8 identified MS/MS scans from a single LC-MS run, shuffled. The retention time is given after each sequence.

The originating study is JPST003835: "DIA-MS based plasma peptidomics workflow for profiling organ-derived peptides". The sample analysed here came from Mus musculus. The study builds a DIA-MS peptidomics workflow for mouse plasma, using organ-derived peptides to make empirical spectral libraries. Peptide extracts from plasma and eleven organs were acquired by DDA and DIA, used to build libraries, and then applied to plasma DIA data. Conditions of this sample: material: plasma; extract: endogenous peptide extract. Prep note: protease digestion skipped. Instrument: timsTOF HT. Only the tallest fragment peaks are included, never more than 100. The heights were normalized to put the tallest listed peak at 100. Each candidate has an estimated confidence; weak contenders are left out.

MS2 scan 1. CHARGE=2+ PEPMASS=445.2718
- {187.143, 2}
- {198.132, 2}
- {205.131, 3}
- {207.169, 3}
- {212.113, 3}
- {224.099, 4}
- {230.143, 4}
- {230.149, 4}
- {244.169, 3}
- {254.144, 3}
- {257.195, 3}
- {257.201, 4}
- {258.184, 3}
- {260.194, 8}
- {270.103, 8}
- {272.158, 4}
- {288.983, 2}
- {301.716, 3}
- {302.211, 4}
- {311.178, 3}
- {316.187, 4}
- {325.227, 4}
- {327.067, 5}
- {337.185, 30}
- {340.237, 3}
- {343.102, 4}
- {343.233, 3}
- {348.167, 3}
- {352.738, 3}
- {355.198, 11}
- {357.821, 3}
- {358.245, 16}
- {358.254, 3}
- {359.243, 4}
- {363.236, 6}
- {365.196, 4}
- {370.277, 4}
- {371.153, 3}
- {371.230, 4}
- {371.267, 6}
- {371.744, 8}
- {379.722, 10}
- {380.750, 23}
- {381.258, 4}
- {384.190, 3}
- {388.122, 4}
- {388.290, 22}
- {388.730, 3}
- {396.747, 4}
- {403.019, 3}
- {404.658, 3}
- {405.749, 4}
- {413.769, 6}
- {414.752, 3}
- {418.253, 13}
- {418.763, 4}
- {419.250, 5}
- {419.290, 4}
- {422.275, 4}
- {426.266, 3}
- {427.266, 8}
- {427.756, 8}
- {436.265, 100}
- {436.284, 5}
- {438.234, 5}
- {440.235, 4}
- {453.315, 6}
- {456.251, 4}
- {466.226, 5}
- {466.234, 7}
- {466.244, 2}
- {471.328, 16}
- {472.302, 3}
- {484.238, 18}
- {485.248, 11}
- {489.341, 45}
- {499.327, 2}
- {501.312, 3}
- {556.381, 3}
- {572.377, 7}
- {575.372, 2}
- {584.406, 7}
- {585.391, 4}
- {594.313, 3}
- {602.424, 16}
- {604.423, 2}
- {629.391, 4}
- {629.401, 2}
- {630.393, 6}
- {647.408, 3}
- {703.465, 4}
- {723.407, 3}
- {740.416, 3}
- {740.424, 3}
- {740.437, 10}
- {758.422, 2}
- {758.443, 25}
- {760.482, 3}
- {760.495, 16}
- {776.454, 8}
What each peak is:
  260.19 y2
  388.29 y3
  489.34 y4
  602.42 y5
  301.72 y5^2
  703.47 y6
  760.50 y7
  380.75 y7^2
  758.44 b7
  379.72 b7^2
  371.27 y3-NH3
  471.33 y4-H2O
  584.41 y5-H2O
  585.39 y5-NH3
  343.23 y6-H2O^2
  371.74 y7-H2O^2
  484.24 b5-H2O
  740.42 b7-H2O
  436.27 precursor-H2O^2
  230.15 internal TK
  272.16 internal GTL
  316.19 internal TLT
  340.24 internal TKK-H2O
  358.25 internal TKK
Best candidate: EGTLTKKL
Conf.: 99%
RT: 8.5 min

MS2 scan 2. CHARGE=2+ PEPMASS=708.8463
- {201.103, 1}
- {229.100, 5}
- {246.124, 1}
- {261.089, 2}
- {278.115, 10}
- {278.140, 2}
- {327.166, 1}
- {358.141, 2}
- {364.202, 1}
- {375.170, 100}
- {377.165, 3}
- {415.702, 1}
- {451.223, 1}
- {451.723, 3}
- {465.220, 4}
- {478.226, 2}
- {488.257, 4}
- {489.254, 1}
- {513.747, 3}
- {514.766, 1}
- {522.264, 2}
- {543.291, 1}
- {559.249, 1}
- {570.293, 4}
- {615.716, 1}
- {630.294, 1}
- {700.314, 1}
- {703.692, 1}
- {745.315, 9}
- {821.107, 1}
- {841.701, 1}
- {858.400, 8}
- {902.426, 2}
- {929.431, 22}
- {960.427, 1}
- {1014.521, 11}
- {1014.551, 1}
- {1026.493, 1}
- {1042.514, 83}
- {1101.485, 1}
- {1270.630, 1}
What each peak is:
  278.12 y2
  375.17 y3
  488.26 y4
  1014.55 y9
  559.25 b5
  630.29 b6
  745.32 b7
  858.40 b8
  929.43 b9
  465.22 b9^2
  1042.51 b10
  570.29 b11^2
  1270.63 b12
  261.09 y2-NH3
  358.14 y3-NH3
  1014.52 a10
  229.10 internal PM
Best candidate: GEESRADIAIPMQ
Conf.: 99%
RT: 24.7 min

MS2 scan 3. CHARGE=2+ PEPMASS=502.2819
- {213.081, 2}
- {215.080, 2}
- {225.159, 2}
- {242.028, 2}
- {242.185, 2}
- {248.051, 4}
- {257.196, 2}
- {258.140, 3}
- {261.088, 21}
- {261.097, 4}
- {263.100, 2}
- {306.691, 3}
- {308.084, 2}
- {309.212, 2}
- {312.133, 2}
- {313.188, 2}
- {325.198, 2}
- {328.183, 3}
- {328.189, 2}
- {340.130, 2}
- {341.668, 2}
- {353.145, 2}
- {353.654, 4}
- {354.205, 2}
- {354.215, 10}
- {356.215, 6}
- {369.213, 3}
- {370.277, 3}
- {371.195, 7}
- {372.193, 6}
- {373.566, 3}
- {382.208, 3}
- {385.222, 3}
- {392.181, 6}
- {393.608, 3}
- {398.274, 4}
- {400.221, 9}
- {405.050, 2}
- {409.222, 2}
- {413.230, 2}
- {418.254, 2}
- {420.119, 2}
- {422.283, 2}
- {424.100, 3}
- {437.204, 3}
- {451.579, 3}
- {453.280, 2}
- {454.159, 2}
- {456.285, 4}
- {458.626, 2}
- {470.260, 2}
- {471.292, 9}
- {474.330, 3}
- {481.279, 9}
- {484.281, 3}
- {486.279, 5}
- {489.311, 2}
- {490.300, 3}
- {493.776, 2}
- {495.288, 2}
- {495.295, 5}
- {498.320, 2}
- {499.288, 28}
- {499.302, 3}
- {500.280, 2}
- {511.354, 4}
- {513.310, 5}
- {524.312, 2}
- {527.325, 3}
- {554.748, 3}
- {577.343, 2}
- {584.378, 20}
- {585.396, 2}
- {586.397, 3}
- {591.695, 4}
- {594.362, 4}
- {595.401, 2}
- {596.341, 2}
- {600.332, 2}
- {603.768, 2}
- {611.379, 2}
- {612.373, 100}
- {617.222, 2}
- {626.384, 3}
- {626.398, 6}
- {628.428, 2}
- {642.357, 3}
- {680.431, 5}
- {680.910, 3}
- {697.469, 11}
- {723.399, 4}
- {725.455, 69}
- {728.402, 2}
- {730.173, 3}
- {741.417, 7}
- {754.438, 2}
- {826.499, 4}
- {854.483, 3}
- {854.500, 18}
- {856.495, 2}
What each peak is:
  392.18 y3
  400.22 b4
  499.29 b5
  612.37 b6
  306.69 b6^2
  725.46 b7
  854.50 b8
  261.09 y2-H2O
  382.21 b4-H2O
  481.28 b5-H2O
  594.36 b6-H2O
  257.20 a3
  471.29 a5
  584.38 a6
  826.50 a8
  328.19 internal DVI
  371.20 internal GVDV
Best candidate: KGVDVIIEM
Conf.: 95%
RT: 32.4 min

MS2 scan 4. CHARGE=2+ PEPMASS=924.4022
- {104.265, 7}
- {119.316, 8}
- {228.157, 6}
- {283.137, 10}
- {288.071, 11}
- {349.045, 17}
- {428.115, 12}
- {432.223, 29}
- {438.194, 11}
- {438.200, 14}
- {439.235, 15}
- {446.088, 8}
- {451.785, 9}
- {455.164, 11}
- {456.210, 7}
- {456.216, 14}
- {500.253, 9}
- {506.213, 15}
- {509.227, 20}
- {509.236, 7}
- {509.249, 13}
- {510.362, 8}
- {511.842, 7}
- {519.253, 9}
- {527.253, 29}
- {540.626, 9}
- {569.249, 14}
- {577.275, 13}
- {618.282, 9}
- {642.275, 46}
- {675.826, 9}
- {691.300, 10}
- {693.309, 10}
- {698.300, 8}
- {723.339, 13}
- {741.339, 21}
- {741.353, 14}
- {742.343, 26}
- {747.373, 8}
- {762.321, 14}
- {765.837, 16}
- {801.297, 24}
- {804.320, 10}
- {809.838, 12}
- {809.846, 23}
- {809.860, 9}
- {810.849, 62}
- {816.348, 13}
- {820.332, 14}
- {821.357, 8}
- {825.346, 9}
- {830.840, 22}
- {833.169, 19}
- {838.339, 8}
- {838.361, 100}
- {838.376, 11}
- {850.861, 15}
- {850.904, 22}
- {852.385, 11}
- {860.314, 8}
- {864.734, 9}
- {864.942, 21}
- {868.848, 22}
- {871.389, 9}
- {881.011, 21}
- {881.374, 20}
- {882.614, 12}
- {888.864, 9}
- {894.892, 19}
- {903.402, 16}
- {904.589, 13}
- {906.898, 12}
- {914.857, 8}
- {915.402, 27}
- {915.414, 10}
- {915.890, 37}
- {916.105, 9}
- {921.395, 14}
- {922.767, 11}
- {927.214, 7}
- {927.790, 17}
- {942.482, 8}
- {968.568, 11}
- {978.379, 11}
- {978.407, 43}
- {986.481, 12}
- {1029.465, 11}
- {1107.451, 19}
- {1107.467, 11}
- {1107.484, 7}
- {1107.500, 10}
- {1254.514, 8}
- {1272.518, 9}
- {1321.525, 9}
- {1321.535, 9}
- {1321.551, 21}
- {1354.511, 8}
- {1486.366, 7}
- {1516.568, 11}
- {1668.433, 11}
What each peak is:
  432.22 y3
  519.25 y4
  691.30 y6
  820.33 y7
  921.40 y8
  978.41 y9
  1107.45 y10
  1321.55 y12
  809.85 y15^2
  838.36 y16^2
  888.86 y17^2
  456.21 b5
  527.25 b6
  642.28 b7
  741.34 b8
  1272.52 b13
  850.86 b17^2
  438.20 b5-H2O
  509.24 b6-H2O
  723.34 b8-H2O
  852.39 b9-H2O
  1254.51 b13-H2O
  915.40 precursor-H2O^2
  915.89 precursor-NH3^2
Best candidate: ATGPEADVEGTEDGSQRE
Conf.: 99%
RT: 10.3 min

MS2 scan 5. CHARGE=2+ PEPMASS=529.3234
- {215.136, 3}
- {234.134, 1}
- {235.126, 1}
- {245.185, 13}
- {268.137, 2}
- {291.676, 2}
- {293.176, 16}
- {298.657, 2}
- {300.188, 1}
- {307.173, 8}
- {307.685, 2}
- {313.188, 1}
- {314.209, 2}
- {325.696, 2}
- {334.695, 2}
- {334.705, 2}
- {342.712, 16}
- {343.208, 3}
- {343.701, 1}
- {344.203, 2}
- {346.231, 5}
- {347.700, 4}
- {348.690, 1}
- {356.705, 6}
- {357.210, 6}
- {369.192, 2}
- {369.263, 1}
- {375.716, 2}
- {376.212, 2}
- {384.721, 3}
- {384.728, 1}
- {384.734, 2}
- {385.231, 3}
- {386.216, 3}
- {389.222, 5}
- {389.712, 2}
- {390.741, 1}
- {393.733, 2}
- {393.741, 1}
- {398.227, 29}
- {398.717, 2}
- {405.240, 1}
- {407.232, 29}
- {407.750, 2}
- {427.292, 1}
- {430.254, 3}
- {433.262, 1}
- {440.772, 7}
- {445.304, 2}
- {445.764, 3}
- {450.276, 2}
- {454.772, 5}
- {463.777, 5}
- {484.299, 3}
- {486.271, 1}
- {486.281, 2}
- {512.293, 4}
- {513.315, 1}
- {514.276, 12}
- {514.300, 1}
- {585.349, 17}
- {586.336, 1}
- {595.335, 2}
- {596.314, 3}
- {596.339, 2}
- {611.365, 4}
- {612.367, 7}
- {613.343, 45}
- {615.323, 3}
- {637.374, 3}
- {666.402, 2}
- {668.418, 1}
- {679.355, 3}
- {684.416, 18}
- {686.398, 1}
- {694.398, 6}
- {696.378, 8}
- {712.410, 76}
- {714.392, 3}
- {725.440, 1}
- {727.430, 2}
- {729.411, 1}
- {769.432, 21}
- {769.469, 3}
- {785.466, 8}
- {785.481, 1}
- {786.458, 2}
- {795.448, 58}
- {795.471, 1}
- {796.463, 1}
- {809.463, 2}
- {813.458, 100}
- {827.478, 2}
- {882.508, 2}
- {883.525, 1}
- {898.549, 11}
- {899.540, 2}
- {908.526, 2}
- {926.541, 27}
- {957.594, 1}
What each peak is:
  245.19 y2
  346.23 y3
  445.30 y4
  386.22 b4
  514.28 b5
  613.34 b6
  307.17 b6^2
  712.41 b7
  356.71 b7^2
  813.46 b8
  407.23 b8^2
  926.54 b9
  463.78 b9^2
  427.29 y4-H2O
  369.19 b4-NH3
  595.34 b6-H2O
  596.31 b6-NH3
  298.66 b6-NH3^2
  694.40 b7-H2O
  347.70 b7-H2O^2
  795.45 b8-H2O
  398.23 b8-H2O^2
  398.72 b8-NH3^2
  908.53 b9-H2O
  454.77 b9-H2O^2
  486.28 a5
  585.35 a6
  684.42 a7
  785.47 a8
  898.55 a9
  314.21 internal VTL
Best candidate: TGARQVVTLL
Conf.: 99%
RT: 28.7 min

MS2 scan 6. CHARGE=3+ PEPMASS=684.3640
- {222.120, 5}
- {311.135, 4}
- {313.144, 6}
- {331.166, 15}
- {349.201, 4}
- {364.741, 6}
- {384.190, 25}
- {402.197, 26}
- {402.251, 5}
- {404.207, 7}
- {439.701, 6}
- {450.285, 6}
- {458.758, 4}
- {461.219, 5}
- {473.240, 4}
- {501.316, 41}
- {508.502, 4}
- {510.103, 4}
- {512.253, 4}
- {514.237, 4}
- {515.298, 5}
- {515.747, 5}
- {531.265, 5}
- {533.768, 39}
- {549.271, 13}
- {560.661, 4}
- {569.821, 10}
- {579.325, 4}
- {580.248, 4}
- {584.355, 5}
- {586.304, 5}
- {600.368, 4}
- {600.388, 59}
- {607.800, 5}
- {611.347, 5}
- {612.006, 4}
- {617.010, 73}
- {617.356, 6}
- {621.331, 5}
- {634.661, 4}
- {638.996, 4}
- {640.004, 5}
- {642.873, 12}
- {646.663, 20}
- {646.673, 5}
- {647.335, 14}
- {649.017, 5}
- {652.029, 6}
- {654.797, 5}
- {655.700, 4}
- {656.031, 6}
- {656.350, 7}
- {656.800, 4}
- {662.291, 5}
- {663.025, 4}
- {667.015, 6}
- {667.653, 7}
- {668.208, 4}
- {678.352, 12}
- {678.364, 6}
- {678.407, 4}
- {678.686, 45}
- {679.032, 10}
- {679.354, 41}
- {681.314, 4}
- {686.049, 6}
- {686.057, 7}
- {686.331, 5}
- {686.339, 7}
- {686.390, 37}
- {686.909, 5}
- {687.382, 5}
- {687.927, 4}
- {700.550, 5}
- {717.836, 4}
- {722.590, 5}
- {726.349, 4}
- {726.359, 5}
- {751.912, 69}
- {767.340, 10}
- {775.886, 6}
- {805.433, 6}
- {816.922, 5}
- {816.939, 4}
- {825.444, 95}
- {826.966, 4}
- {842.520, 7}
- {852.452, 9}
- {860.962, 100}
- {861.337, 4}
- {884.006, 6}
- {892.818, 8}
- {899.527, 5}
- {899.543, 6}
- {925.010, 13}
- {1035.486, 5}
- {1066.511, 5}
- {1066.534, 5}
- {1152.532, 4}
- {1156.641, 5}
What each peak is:
  402.25 y3
  501.32 y4
  600.39 y5
  364.74 y6^2
  842.52 y7
  899.54 y8
  1156.64 y10
  642.87 y11^2
  686.39 y12^2
  751.91 y13^2
  825.44 y14^2
  860.96 y15^2
  925.01 y16^2
  617.01 y16^3
  331.17 b3
  402.20 b4
  549.27 b5
  767.34 b7
  512.25 b9^2
  1152.53 b10
  662.29 b12^2
  726.35 b13^2
  775.89 b14^2
  569.82 y10-H2O^2
  852.45 y15-NH3^2
  384.19 b4-H2O
  531.27 b5-H2O
  439.70 b8-NH3^2
  717.84 b13-NH3^2
  816.92 b15-NH3^2
  678.36 precursor-H2O^3
  678.69 precursor-NH3^3
Best candidate: SDKAFMSKQEGNKVVNRL
Conf.: 99%
RT: 13.6 min

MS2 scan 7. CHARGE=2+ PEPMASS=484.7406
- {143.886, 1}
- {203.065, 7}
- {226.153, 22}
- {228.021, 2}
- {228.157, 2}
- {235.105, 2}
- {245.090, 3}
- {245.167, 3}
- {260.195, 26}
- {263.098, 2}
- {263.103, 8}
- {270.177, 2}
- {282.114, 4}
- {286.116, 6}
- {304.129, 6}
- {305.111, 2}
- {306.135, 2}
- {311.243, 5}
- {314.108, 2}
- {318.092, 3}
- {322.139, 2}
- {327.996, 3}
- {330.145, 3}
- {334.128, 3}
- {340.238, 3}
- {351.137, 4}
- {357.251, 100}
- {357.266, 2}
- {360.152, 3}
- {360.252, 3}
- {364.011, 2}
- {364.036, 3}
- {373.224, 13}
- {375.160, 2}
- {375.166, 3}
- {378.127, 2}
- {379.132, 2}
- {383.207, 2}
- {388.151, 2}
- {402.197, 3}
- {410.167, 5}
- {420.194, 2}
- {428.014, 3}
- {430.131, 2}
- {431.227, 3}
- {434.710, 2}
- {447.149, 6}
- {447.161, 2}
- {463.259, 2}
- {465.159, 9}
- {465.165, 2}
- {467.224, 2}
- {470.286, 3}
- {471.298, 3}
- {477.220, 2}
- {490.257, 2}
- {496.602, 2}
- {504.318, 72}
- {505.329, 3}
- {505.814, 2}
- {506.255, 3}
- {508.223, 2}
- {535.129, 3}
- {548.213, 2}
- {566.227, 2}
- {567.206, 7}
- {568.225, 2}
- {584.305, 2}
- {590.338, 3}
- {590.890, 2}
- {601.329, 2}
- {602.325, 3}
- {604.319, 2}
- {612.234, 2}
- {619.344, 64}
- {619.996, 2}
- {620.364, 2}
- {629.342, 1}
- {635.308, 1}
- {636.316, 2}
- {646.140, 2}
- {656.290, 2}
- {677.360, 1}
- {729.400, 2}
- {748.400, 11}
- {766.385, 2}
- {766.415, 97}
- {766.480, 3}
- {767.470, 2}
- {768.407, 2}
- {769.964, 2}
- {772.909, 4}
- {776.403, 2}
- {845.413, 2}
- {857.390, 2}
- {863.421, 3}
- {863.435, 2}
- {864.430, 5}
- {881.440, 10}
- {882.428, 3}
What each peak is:
  260.20 y2
  357.25 y3
  504.32 y4
  619.34 y5
  766.42 y6
  881.44 y7
  203.07 b2
  465.16 b4
  612.23 b5
  601.33 y5-H2O
  602.33 y5-NH3
  748.40 y6-H2O
  863.44 y7-H2O
  864.43 y7-NH3
  447.15 b4-H2O
  322.14 a3
  226.15 internal PK
  235.11 internal DF-CO
  263.10 internal DF
  360.15 internal DFP
  373.22 internal FPK
  378.13 internal DFD
Best candidate: SDFDFPKL
Conf.: 99%
RT: 35.6 min

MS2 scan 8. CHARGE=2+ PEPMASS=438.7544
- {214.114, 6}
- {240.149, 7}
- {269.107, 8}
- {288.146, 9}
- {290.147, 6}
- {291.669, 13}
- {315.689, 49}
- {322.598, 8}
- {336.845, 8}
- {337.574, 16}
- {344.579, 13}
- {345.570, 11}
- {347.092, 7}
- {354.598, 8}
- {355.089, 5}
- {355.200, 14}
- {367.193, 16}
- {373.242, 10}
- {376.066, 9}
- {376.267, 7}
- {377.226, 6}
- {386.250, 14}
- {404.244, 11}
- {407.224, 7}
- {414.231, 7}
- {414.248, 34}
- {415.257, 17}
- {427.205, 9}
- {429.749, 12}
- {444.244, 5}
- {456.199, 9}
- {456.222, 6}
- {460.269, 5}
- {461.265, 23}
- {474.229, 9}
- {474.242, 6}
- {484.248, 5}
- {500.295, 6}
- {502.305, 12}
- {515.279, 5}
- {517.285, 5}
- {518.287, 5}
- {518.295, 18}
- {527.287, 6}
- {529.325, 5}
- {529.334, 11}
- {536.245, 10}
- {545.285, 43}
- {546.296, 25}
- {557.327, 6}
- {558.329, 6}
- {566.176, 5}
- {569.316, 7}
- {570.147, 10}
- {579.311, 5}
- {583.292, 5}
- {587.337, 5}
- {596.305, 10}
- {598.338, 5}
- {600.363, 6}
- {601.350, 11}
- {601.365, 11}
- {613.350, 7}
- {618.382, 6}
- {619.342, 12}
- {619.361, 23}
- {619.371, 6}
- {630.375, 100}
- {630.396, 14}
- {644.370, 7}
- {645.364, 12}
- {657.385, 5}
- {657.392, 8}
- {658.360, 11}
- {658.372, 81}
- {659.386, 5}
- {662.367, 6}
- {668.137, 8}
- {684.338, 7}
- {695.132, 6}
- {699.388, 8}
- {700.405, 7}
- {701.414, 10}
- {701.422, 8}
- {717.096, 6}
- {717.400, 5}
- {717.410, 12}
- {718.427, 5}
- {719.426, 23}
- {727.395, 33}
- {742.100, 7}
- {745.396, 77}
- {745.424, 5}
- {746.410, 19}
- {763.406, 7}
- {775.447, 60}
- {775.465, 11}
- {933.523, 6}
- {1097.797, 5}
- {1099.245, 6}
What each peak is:
  619.36 y5
  718.43 y6
  775.45 y7
  414.25 b4
  545.29 b5
  658.37 b6
  745.40 b7
  601.35 y5-H2O
  700.41 y6-H2O
  701.41 y6-NH3
  727.40 b7-H2O
  386.25 a4
  630.38 a6
  717.41 a7
  429.75 precursor-H2O^2
Best candidate: TGVRMISL
Conf.: 99%
RT: 28.1 min